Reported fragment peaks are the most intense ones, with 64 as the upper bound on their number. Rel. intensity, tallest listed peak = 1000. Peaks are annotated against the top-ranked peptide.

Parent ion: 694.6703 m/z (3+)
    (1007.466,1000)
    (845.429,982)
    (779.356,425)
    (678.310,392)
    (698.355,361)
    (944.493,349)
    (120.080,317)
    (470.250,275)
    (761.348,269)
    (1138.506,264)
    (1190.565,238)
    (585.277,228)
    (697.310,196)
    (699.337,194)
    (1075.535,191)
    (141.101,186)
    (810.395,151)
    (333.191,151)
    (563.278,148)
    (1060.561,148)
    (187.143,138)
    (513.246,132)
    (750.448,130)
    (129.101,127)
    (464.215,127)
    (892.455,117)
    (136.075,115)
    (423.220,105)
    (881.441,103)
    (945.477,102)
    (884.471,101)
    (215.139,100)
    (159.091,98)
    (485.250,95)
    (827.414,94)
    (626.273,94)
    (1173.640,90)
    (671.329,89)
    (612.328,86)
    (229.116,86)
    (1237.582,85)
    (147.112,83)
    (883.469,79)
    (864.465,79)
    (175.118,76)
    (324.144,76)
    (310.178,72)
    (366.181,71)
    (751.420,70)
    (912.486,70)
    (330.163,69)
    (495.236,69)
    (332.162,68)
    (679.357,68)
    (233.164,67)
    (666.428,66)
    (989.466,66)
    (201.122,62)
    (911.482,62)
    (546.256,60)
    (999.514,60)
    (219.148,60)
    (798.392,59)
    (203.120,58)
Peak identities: 147.11: y(1) +K | 333.19: y(2) +W | 470.25: y(3) +H | 585.28: y(4) +D | 698.36: y(5) +L | 845.43: y(6) +F | 423.22: y(6)++ | 944.49: y(7) +V | 1075.54: y(8) +M | 1190.57: y(9) +D | 464.22: b(3) +K[Carbamidomethyl]YD | 563.28: b(4) +V | 678.31: b(5) +D | 779.36: b(6) +T | 1007.47: b(8) +LD | 1138.51: b(9) +M | 1237.58: b(10) +V | 129.10: y(1)-H2O | 827.41: y(6)-H2O | 332.16: b(2)-NH3 | 546.26: b(4)-NH3 | 761.35: b(6)-H2O | 989.47: b(8)-H2O | 495.24: b(8)-H2O++ | 187.14: internal TL-CO | 201.12: internal LD-CO | 215.14: internal TL | 229.12: internal LD | 324.14: internal HW | 330.16: internal DTL | 513.25: internal FLDH | 120.08: imm(F) | 136.08: imm(Y) | 159.09: imm(W)
Call: K[Carbamidomethyl]YDVDTLDMVFLDHWK, uncertain, 40%; or [Carbamidomethyl]-KYDVDTLDMVFLDHWK, outside chance, 30%
The doubt is over which residue is modified.
Neutral mass: 2080.989 Da

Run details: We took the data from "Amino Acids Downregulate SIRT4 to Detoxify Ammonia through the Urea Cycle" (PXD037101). Sample species: Mus musculus. The sample: material: liver; extract: carbamyl-lysine peptide immunoenrichment. Protein digestion was performed with trypsin. The spectra come from Orbitrap Fusion Lumos, and fragmentation was by HCD.